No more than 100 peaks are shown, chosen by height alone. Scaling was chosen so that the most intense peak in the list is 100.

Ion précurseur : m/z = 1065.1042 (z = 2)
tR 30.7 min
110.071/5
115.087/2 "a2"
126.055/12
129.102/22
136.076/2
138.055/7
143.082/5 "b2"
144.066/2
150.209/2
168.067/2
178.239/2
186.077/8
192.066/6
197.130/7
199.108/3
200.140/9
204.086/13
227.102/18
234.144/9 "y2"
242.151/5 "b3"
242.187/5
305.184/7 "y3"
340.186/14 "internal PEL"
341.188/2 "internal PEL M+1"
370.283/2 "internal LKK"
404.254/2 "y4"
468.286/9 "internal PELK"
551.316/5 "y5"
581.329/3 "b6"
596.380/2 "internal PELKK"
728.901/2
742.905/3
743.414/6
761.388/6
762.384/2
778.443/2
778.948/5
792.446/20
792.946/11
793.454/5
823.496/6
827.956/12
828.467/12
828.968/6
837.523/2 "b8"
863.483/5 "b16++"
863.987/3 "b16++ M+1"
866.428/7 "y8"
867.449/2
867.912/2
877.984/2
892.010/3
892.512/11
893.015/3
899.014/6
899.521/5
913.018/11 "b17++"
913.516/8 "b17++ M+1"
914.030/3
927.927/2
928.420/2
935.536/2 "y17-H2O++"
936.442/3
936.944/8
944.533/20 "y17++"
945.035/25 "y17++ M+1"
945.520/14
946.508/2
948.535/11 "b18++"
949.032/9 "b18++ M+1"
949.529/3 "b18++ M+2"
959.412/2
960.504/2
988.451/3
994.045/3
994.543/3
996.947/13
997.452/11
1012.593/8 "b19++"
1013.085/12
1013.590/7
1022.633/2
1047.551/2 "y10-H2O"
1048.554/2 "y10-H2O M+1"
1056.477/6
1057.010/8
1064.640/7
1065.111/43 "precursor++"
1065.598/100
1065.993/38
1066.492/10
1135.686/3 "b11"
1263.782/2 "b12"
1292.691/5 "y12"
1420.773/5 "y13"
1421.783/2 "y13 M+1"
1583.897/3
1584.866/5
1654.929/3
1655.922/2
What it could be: {"AAVPELKKNIAKGEEFVAKS": 0.99}
Modified residues: none; Theoretical neutral mass: 2128.1892 Da; Precursor mass error: +2.2 ppm; Bond coverage: 12 of 19; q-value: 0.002; Protein: Malate dehydrogenase, mitochondrial (LOC103509286, A0A3Q0IXQ7); Protein positions: 230-249; Order not shown by the fragments: P4-L6, N9-A11, G13-E15

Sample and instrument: Source organism: Diaphorina citri. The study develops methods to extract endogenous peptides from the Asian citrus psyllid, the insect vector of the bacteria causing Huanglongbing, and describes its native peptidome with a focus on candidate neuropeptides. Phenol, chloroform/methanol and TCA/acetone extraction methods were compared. The peptides were analyzed without enzymatic digestion. Source instrument: Orbitrap Fusion Lumos.